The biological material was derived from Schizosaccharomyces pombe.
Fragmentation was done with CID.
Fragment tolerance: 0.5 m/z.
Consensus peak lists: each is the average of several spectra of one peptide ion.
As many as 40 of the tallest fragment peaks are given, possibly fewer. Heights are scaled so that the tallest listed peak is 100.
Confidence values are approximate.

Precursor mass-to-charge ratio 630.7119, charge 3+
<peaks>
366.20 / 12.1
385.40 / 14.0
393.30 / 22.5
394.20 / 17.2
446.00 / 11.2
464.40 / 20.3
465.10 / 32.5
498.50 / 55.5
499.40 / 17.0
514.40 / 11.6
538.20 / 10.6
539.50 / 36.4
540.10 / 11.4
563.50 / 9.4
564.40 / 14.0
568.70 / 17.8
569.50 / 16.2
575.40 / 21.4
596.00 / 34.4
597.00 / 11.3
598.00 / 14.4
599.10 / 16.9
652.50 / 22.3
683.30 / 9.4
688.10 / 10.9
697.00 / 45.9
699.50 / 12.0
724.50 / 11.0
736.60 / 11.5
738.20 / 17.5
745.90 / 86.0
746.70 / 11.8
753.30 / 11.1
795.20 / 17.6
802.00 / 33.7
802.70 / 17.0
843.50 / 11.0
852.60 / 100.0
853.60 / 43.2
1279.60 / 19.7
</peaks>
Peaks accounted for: 852.60 y14++ | 745.90 y12++ | 498.50 y4 | 697.00 b12++ | 539.50 y9++ | 596.00 y10++ | 802.00 y13++ | 652.50 y11++ | 499.40 y4 13C | 385.40 y3 | 736.60 y12-H2O++ | 724.50 y6 | 688.10 b12-H2O++
Candidates, best first:
#1 SVTLWLISEHILIIPR (almost certain)
Modified residues: none | Elemental formula: C90H148N22O22 | Monoisotopic mass: 1889.1139 Da | Intensity explained: 52% | Species: Schizosaccharomyces pombe